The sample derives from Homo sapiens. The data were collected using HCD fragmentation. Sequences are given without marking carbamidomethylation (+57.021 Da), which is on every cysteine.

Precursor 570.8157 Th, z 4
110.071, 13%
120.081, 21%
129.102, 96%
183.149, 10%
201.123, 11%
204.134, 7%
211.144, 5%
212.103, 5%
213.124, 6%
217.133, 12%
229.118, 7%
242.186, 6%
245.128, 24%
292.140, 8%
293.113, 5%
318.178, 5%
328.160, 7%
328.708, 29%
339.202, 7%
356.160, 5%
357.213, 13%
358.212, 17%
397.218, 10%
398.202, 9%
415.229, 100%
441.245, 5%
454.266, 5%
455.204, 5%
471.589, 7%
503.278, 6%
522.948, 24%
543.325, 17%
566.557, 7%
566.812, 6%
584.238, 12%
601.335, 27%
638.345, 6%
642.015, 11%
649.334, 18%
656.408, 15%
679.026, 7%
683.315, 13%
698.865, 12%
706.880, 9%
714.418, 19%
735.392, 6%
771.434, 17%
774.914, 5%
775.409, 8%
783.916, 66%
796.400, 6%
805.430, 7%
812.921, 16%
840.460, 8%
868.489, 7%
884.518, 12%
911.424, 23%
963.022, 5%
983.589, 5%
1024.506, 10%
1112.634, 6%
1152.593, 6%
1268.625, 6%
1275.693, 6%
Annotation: 204.134 is y_2 +GK | 318.178 is y_3 +N | 415.229 is y_4 +P | 543.325 is y_5 +K | 656.408 is y_6 +L | 328.708 is y_6^2+ | 771.434 is y_7 +D | 884.518 is y_8 +L | 983.589 is y_9 +V | 1112.634 is y_10 +E | 1275.693 is y_11 +Y | 638.345 is y_11^2+ | 706.880 is y_12^2+ +H | 471.589 is y_12^3+ | 735.392 is y_13^2+ +G | 783.916 is y_14^2+ +P | 522.948 is y_14^3+ | 840.460 is y_15^2+ +L | 642.015 is y_17^3+ +PF | 357.213 is b_3 +KVE | 454.266 is b_4 +P | 601.335 is b_5 +F | 714.418 is b_6 +L | 868.489 is b_8 +PG | 503.278 is b_9^2+ +H | 649.334 is b_11^2+ +YE | 698.865 is b_12^2+ +V | 812.921 is b_14^2+ +LD | 129.102 is y_1-H2O | 397.218 is y_4-H2O | 398.202 is y_4-NH3 | 774.914 is y_14-H2O^2+ | 775.409 is y_14-NH3^2+ | 211.144 is b_2-NH3 | 339.202 is b_3-H2O | 566.557 is precursor-NH3^4+ | 201.123 is int. VE-CO | 212.103 is int. PN | 217.133 is int. PF-CO | 229.118 is int. VE | 242.186 is int. LK | 245.128 is int. PF | 292.140 is int. PGH | 293.113 is int. YE | 358.212 is int. PFL | 455.204 is int. PGHY | 683.315 is int. PGHYEV | 110.071 is imm. H | 120.081 is imm. F | 566.812 is precursor-NH3^4+ 13C
Proposed peptides: {"KVEPFLPGHYEVLDLKPNGK": "near certain, 99%"}
Formula: C107H166N26O29
Matched intensity: 87%
Bonds covered: 16 of 19
Organism: Homo sapiens
Residues the ladder does not order: K1-E3, G19-K20